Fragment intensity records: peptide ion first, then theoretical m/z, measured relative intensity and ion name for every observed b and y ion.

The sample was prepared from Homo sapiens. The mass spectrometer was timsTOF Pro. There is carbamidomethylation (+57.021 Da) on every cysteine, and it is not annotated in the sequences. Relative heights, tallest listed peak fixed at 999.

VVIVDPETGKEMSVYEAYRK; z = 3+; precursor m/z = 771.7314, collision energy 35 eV
312.228,"592" b3
411.297,"143" b4
466.277,"150" y3
526.324,"307" b5
537.314,"478" y4
666.357,"185" y5
730.864,"335" y12^2
781.388,"492" y13^2
829.420,"414" y6
845.909,"293" y14^2
888.940,"157" b16^2
894.435,"492" y15^2
928.489,"228" y7
951.949,"999" y16^2
1001.483,"528" y17^2
1015.521,"257" y8
1058.025,"642" y18^2
1107.559,"214" y19^2
1146.561,"321" y9
1167.626,"143" b11
1275.604,"328" y10

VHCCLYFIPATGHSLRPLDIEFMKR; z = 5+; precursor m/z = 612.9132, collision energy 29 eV
279.102,"984" b4^2
557.196,"641" b4
581.323,"432" y4
652.861,"358" y10^2
670.280,"954" b5
752.919,"537" y12^2
821.448,"641" y13^2
823.449,"283" y6
833.343,"716" b6
849.959,"611" y14^2
900.483,"745" y15^2
936.001,"999" y16^2
938.476,"358" y7
980.412,"358" b7
984.528,"552" y17^2
1093.496,"552" b8
1148.613,"567" y9
1504.830,"149" y12

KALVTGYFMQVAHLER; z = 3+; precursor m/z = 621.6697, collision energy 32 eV
304.162,"234" y2
313.223,"403" b3
367.216,"653" b7^2
412.292,"258" b4
417.246,"564" y3
492.258,"564" y8^2
513.340,"298" b5
554.305,"556" y4
565.792,"524" y9^2
625.342,"475" y5
675.835,"274" y11^2
724.410,"999" y6
726.359,"669" y12^2
733.424,"427" b7
832.435,"330" y14^2
852.469,"266" y7
867.953,"403" y15^2
880.493,"242" b8
983.509,"346" y8
1011.533,"234" b9
1130.578,"346" y9
1139.592,"411" b10
1309.697,"338" b12
1350.662,"169" y11
1451.710,"145" y12
1550.778,"210" y13

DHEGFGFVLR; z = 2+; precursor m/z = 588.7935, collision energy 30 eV
253.093,"423" b2
382.136,"411" b3
387.271,"300" y3
439.157,"484" b4
534.340,"257" y4
586.226,"435" b5
591.361,"110" y5
738.430,"165" y6
795.451,"607" y7
889.384,"447" b8
924.494,"999" y8
1002.468,"276" b9

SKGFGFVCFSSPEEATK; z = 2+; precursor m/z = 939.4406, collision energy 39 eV
624.314,"733" b6
674.336,"999" y6
723.382,"839" b7
848.400,"626" y8
883.413,"666" b8
1030.481,"280" b9
1117.514,"599" b10
1155.499,"253" y10
1204.546,"533" b11
1254.567,"160" y11
1458.657,"573" y13
1605.725,"266" y14

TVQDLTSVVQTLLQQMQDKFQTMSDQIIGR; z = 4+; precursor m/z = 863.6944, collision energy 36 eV
232.140,"318" y2
345.224,"704" y3
444.209,"602" b4
458.309,"216" y4
557.293,"250" b5
658.341,"477" b6
701.394,"999" y6
769.885,"363" y13^2
788.426,"363" y7
844.441,"318" b8
899.435,"863" y15^2
919.467,"273" y8
943.509,"409" b9
963.464,"477" y16^2
1020.514,"488" y9
1027.493,"681" y17^2
1071.568,"102" b10
1140.577,"772" y19^2
1172.616,"250" b11
1304.665,"738" y22^2

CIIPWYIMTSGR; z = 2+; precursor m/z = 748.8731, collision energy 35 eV
274.122,"380" b2
387.206,"559" b3
827.408,"999" y7
1013.487,"819" y8
1110.540,"779" y9

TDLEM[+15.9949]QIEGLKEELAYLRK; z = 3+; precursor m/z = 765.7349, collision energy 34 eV
217.082,"999" b2
330.166,"651" b3
459.209,"360" b4
575.335,"767" y9^2
579.361,"511" y4
606.244,"674" b5
650.398,"813" y5
660.388,"395" y11^2
702.340,"732" b12^2
724.909,"476" y12^2
734.303,"732" b6
763.482,"116" y6
766.861,"232" b13^2
781.451,"476" y13^2
823.403,"918" b14^2
845.480,"453" y14^2
892.525,"859" y7
918.998,"546" y15^2
976.429,"581" b8
983.519,"523" y16^2
996.995,"523" b17^2
1021.568,"116" y8
1040.061,"372" y17^2
1097.575,"883" y18^2
1149.663,"105" y9
1274.630,"267" b11
1319.768,"476" y11

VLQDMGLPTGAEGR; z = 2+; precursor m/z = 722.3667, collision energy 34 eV
232.140,"265" y2
341.218,"109" b3
361.183,"109" y3
432.220,"302" y4
456.245,"411" b4
489.242,"416" y5
587.286,"302" b5
590.289,"140" y6
644.307,"370" b6
687.342,"999" y7
757.391,"224" b7
800.426,"500" y8
854.444,"47" b8
857.448,"500" y9
988.488,"198" y10
1012.513,"276" b10
1083.550,"104" b11
1103.515,"380" y11
1231.574,"255" y12
1344.658,"62" y13

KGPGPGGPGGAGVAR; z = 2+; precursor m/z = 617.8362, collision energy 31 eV
345.224,"818" y3
551.294,"999" b7
684.379,"802" y8
741.400,"333" y9
798.422,"333" y10
895.474,"651" y11
952.496,"136" y12
989.516,"590" b13
1049.549,"545" y13
1106.570,"348" y14

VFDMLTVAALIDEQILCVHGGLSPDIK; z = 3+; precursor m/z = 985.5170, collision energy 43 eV
247.144,"88" b2
260.197,"480" y2
362.171,"685" b3
462.251,"470" y9^2
472.277,"656" y4
493.212,"852" b4
511.785,"666" y10^2
559.309,"186" y5
591.800,"617" y11^2
606.296,"725" b5
648.342,"999" y12^2
672.393,"333" y6
704.884,"284" y13^2
707.343,"186" b6
786.436,"715" y8
806.412,"362" b7
833.435,"411" y15^2
877.449,"382" b8
890.949,"372" y16^2
923.495,"353" y9
947.491,"696" y17^2
948.486,"715" b9
1004.033,"617" y18^2
1022.563,"421" y10
1039.551,"529" y19^2
1061.570,"588" b10
1075.070,"872" y20^2
1124.604,"705" y21^2
1174.654,"98" b11
1175.128,"421" y22^2
1182.594,"196" y11
1231.670,"568" y23^2
1289.681,"108" b12
1295.678,"176" y12
1297.190,"509" y24^2
1354.703,"744" y25^2
1408.762,"88" y13
1428.238,"196" y26^2
1536.820,"304" y14

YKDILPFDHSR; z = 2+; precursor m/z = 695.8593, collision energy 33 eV
399.210,"384" y3
407.193,"907" b3
520.277,"815" b4
633.361,"999" b5
758.358,"860" y6
871.442,"799" y7
984.526,"338" y8
1099.553,"753" y9

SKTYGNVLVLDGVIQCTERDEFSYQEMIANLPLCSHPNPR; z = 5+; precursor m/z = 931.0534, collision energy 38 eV
272.172,"491" y2
386.215,"639" y3
432.235,"213" b8^2
434.198,"679" y7^2
481.769,"237" b9^2
483.267,"336" y4
490.740,"729" y8^2
537.267,"328" b5
539.267,"999" y9^2
595.809,"328" y10^2
595.824,"679" b11^2
620.326,"172" y5
624.335,"524" b12^2
651.310,"82" b6
652.830,"688" y11^2
673.869,"434" b13^2
688.349,"508" y12^2
707.358,"516" y6
730.411,"344" b14^2
744.891,"786" y13^2
750.378,"188" b7
810.411,"393" y14^2
863.462,"82" b8
867.389,"221" y7
874.932,"508" y15^2
938.961,"712" y16^2
962.531,"115" b9
989.501,"328" b18^2
1064.009,"303" y18^2
1075.615,"90" b10
1077.526,"369" y9
1137.543,"164" y19^2
1189.586,"229" b21^2
1190.610,"164" y10
1190.642,"221" b11
1247.663,"254" b12
1263.121,"369" b22^2
1306.637,"262" b23^2
1346.731,"82" b13
1375.690,"237" y12
1388.168,"262" b24^2
1452.198,"270" b25^2
1459.816,"172" b14
1488.774,"197" y13